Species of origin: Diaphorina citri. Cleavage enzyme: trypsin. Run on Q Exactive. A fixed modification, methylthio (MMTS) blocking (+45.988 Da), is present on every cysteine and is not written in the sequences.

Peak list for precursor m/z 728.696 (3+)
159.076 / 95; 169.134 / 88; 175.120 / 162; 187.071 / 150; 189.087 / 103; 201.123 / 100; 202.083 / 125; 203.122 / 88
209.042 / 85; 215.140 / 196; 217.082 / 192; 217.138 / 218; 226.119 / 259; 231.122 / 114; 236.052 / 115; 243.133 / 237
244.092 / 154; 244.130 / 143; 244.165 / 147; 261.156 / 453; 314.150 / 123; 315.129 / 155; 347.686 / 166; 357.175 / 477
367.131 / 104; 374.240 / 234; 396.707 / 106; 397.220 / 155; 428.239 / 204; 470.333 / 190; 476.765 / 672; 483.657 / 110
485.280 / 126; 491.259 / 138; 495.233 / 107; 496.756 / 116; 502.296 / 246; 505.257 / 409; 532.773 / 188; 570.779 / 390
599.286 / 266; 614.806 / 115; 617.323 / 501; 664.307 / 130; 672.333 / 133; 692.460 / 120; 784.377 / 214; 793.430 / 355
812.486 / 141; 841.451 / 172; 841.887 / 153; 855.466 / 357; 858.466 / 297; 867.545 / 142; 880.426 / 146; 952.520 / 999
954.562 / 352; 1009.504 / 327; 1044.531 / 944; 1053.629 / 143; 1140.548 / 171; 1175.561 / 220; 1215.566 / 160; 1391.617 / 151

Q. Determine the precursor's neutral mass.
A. First m/z − 1.00728, then × 3: 2183.066 Da.

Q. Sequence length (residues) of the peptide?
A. Residue count: 19.

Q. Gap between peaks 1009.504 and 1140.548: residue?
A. Gap 131.044: methionine (M), residue mass 131.040.

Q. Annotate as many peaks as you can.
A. 261.156 = y2 +NK; 374.240 = y3 +L; 502.296 = y4 +Q; 617.323 = y5 +D; 858.466 = y7 +QI; 1044.531 = y9 +GE; 1175.561 = y10 +M; 347.686 = b6^2+; 793.430 = b7 +V; 397.220 = b7^2+; 1009.504 = b9 +SE; 505.257 = b9^2+; 1140.548 = b10 +M; 570.779 = b10^2+; 599.286 = b11^2+ +G; 784.377 = b14^2+ +EQI; 841.887 = b15^2+ +D; 244.130 = y2-NH3; 841.451 = y7-NH3; 159.076 = int. DA-CO; 187.071 = int. DA; 189.087 = int. SE-CO; 217.082 = int. SE; 244.092 = int. DQ; 315.129 = int. GEQ; 357.175 = int. QID; 495.233 = int. KHND

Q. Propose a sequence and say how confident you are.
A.
* KKHNDAVSEMGEQIDQLNK, 99%

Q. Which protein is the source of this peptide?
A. Myosin heavy chain, muscle-like (LOC103512418, A0A3Q0IZQ4), residues 434 to 452; the same sequence is also encoded elsewhere (other genes: 3).

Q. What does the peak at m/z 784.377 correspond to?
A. m/z 784.377, ion b14^2+, the first 14 residues (KKHNDAVSEMGEQI), charge 2+.